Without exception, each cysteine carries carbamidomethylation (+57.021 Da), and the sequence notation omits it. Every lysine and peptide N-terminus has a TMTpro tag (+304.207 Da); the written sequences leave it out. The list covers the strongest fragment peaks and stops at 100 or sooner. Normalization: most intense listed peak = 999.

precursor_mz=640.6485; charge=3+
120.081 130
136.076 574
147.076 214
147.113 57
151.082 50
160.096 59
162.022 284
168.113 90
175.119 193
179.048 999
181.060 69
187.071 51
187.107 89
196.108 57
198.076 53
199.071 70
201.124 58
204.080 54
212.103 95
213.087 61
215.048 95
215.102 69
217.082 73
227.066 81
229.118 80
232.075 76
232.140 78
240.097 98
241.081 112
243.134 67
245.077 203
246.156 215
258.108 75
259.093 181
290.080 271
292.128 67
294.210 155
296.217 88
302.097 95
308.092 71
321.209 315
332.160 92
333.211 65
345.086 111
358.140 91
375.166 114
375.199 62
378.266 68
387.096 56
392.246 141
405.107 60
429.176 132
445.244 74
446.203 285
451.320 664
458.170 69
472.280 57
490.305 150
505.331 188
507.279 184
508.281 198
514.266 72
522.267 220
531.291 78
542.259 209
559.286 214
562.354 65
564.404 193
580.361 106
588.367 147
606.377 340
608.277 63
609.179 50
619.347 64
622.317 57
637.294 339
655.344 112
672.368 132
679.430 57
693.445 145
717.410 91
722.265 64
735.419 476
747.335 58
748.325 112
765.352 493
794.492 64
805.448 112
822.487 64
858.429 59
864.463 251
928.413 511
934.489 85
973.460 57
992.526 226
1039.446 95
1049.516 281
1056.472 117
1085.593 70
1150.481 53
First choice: SLTEEQYQDFEAR (confidence 99%)
Mods: only the fixed ones; Elemental formula: C77[13C]7H127N19[15N]2O30; Calculated mass: 1918.9233 Da; Intensity explained: 34%; Cleavages seen: 12 of 12; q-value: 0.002; Protein: Probable phospholipid-transporting ATPase IIA (Atp9a, O70228); Location: 605-617; Taxon: Mus musculus; Order not shown by the fragments: none
Fragment matches: immonium F at 120.081; immonium Y at 136.076; y1 at 175.119; y2 at 246.156; y3 at 375.199; b1 at 392.246; b2 at 505.331; y4 at 522.267; b3-H2O at 588.367; b3 at 606.377; y5 at 637.294; b4-H2O at 717.410; b4 at 735.419; y6-H2O at 747.335; y6-NH3 at 748.325; y6 at 765.352; b5 at 864.463; y7 at 928.413; b6 at 992.526; y8-NH3 at 1039.446; y8 at 1056.472

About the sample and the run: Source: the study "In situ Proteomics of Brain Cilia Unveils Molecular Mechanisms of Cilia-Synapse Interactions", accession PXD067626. Sample origin: Mus musculus. Sample conditions: extract: streptavidin-enriched biotinylated proteins; fraction: fraction 1. The peptides come from proteins digested with trypsin. Tandem mass spectra were obtained by HCD.